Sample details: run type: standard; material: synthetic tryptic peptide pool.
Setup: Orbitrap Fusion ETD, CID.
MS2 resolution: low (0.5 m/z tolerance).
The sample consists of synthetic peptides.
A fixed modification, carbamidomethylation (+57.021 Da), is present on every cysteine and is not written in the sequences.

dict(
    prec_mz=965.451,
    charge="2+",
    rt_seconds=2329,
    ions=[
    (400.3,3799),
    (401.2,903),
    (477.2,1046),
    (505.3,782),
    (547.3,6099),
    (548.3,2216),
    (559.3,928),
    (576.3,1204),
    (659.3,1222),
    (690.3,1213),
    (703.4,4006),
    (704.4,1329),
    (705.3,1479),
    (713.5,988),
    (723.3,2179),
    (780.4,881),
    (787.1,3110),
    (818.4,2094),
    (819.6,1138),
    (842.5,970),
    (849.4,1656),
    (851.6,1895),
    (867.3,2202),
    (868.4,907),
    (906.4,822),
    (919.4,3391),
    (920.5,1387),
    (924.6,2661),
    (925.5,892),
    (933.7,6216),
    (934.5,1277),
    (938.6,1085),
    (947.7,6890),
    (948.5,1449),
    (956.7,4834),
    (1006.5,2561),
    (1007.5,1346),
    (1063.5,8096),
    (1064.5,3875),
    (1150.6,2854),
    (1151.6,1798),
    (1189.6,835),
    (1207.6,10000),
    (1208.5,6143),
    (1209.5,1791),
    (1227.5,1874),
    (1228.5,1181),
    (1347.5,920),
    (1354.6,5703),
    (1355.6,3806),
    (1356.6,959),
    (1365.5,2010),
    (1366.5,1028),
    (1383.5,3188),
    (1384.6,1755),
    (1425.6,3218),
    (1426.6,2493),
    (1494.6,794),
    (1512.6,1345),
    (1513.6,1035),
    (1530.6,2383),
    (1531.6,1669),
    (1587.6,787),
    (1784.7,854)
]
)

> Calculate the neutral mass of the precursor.
The value is 1928.887 Da, the product of (m/z − 1.00728) and 2.

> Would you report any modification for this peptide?
The answer is yes: oxidation on M6.

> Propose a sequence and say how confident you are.
LDEFAM(+15.99)GSGSTDGVFGPVK (99%)

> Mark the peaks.
400.3 [y4], 401.2 [y4 M+1], 477.2 [a4], 505.3 [b4], 547.3 [y5], 548.3 [y5 M+1], 576.3 [b5], 703.4 [y7], 704.4 [y7 M+1], 705.3 [b6-H2O], 713.5 [y15^2], 723.3 [b6], 780.4 [b7], 787.1 [y16^2], 818.4 [y8], 819.6 [y8 M+1], 842.5 [y17-H2O^2], 849.4 [b8-H2O], 851.6 [y17^2], 867.3 [b8], 868.4 [b8 M+1], 906.4 [b9-H2O], 919.4 [y9], 920.5 [y9 M+1], 956.7 [precursor-H2O^2], 1006.5 [y10], 1007.5 [y10 M+1], 1063.5 [y11], 1064.5 [y11 M+1], 1150.6 [y12], 1151.6 [y12 M+1], 1189.6 [y13-H2O], 1207.6 [y13], 1208.5 [y13 M+1], 1227.5 [b12], 1228.5 [b12 M+1], 1354.6 [y14], 1355.6 [y14 M+1], 1365.5 [b14-H2O], 1366.5 [b14-H2O M+1], 1383.5 [b14], 1384.6 [b14 M+1], 1425.6 [y15], 1426.6 [y15 M+1], 1512.6 [b15-H2O], 1513.6 [b15-H2O M+1], 1530.6 [b15], 1531.6 [b15 M+1], 1587.6 [b16]